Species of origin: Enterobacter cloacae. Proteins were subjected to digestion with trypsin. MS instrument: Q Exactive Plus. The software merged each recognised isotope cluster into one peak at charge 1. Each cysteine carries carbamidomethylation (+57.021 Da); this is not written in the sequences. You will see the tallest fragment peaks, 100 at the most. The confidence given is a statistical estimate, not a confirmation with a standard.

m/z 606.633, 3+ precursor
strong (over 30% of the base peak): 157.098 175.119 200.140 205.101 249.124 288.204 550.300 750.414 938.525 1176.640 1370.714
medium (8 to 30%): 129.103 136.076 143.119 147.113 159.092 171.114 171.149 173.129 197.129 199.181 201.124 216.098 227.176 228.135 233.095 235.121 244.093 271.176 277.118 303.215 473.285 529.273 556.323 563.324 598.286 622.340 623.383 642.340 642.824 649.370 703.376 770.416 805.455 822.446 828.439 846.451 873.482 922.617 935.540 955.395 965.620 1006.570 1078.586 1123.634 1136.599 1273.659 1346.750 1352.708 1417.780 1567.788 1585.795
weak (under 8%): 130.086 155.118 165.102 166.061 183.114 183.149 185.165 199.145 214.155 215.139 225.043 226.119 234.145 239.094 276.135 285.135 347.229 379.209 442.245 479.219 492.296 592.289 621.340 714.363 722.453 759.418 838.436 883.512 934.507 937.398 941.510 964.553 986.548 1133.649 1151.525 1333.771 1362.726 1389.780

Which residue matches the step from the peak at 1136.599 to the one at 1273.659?
It works out to 137.060, which fits histidine (H) (residue mass 137.059).

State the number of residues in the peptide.
Its length is 16 residues.

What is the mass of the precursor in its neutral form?
1816.877 Da, from (m/z − 1.00728) × 3.

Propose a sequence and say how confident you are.
TMNTPHGDTITVFDLR [high, 99%]

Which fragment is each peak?
175.119 y1, 205.101 a2, 233.095 b2, 271.176 y2-NH3, 288.204 y2, 529.273 y14^3, 550.300 y4, 649.370 y5, 750.414 y6, 937.398 b9-H2O, 955.395 b9, 964.553 y8, 1136.599 y10, 1151.525 b11-H2O, 1273.659 y11, 1352.708 y12-H2O, 1370.714 y12, 1567.788 y14-H2O, 1585.795 y14